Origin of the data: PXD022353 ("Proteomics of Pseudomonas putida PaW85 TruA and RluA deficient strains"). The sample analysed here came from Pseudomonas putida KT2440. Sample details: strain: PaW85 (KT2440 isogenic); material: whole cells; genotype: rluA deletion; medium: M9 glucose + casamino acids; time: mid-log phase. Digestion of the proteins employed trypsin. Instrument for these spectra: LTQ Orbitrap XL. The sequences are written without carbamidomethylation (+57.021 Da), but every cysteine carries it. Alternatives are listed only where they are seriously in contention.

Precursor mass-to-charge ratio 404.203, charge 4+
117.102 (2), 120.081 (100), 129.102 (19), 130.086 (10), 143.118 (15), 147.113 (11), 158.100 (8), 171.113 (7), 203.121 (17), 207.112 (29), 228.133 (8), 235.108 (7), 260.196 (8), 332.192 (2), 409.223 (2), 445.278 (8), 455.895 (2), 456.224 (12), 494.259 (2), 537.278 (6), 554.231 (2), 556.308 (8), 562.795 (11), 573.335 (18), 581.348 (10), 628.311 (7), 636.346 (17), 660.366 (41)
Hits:
1. MVQMHANQREEIK (good, 90%)
Chemical formula: C66H112N22O21S2; Calculated monoisotopic mass: 1612.7814 Da; Matched intensity: 22%; Backbone bonds with an ion: 5 of 12; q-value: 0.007; Protein's organism: Pseudomonas putida; Observed mass: 1612.783 Da
Peak identities:
mz,ion
129.10,y1-H2O+
130.09,y1-NH3+
147.11,y1+
203.12,a2+
260.20,y2+
494.26,y8++
562.80,y9++
628.31,y10++